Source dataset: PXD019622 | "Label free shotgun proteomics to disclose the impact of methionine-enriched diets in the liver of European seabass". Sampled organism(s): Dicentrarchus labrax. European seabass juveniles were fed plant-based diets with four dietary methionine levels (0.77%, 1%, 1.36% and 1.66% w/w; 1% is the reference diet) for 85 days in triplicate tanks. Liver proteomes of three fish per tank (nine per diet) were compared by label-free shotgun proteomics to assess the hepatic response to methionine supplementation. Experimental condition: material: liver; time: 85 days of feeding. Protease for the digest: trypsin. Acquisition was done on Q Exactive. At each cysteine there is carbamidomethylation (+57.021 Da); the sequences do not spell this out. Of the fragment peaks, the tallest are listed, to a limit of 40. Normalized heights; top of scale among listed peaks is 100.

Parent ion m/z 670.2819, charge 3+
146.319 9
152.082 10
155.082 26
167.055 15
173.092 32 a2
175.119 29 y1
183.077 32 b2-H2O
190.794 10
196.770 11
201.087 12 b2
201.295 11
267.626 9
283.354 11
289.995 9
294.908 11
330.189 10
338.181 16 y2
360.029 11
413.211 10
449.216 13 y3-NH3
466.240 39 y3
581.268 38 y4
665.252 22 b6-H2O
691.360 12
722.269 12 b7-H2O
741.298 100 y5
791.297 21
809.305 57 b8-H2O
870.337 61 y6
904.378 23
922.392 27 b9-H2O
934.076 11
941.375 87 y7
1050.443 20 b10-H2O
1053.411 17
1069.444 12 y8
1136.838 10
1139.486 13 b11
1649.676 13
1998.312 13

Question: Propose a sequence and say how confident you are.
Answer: EAEESHGSLQAECDQYR (confidence 0.99)

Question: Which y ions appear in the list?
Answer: y1, y2, y3, y4, y5, y6, y7 and y8.